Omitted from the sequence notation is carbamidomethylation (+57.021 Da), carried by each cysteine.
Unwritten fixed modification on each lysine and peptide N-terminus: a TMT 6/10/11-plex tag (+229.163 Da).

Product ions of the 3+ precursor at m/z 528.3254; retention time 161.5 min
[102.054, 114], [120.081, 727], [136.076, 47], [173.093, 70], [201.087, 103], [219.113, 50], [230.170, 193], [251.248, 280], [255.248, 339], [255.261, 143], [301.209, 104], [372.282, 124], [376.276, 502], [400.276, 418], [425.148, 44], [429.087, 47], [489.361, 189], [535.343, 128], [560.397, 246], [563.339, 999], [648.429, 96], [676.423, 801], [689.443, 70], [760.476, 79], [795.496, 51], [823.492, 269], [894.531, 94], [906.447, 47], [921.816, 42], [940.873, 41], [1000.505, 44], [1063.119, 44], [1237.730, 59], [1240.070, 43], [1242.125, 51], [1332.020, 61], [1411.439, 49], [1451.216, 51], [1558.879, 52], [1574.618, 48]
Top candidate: AVYLFAEALK
Match confidence: 99%
Close rivals: -
Modifications: only the fixed ones
Molecular formula: C71[13C]8H125N13[15N]2O18
Calculated mass: 1581.9536 Da
Source protein: glutathione transferase (A0A3Q2FE54)
Taxon: Cyprinodon variegatus
Observed mass: 1581.954 Da
Order not shown by the fragments: none
Fragment annotation: 102.054 (E immonium) | 120.081 (F immonium) | 136.076 (Y immonium) | 173.093 (internal AE-CO) | 201.087 (internal AE) | 219.113 (internal FA) | 230.170 (intact tag) | 301.209 (b_1) | 372.282 (a_2) | 376.276 (y_1) | 400.276 (b_2) | 489.361 (y_2) | 535.343 (a_3) | 560.397 (y_3) | 563.339 (b_3) | 648.429 (a_4) | 676.423 (b_4) | 689.443 (y_4) | 760.476 (y_5) | 795.496 (a_5) | 823.492 (b_5) | 894.531 (b_6)

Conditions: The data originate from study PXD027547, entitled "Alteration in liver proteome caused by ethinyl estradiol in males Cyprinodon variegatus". The sample was sourced from Cyprinodon variegatus. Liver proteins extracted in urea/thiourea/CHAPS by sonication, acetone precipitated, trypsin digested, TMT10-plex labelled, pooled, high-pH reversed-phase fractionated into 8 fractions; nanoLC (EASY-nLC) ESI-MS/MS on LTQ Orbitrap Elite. Recorded for this sample: run type: fraction series; material: liver; sex: male; TMT mix: 5 ethinyl estradiol 100 ng/L pools and 5 solvent control (DMSO) pools; time: 7 days exposure. Protein digestion was performed with trypsin. The instrument was LTQ Orbitrap Elite.